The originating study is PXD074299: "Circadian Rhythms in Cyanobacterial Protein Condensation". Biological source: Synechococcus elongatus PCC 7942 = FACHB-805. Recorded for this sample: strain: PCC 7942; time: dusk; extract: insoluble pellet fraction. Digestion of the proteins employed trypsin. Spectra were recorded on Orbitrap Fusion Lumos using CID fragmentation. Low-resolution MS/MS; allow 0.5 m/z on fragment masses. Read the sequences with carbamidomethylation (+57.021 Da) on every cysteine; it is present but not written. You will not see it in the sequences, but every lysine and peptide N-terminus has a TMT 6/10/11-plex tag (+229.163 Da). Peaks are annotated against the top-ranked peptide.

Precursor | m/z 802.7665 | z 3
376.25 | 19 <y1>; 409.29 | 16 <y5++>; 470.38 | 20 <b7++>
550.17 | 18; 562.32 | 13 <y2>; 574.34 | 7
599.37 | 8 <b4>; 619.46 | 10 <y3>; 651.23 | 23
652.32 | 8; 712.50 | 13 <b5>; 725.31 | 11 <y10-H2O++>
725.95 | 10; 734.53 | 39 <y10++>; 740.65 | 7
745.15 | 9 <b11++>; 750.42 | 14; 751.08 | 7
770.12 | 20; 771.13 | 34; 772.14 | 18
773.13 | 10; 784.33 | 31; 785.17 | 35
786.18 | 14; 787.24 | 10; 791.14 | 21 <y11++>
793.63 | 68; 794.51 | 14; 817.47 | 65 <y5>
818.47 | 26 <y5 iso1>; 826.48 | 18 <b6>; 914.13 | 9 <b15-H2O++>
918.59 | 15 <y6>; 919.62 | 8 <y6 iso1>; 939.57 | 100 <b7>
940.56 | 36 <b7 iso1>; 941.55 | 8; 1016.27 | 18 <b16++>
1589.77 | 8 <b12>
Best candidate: VAQALNLPCYETPTGWK
Confidence: 0.99
Elemental formula: C104[13C]8H174N24[15N]2O30S
Precursor mass error: -1.8 ppm
Cleavages seen: 9 of 16
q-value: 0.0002
Protein: phosphoglucomutase (alpha-D-glucose-1,6-bisphosphate-dependent) (Synpcc7942_0156, Q31RY1)
Protein's organism: Synechococcus elongatus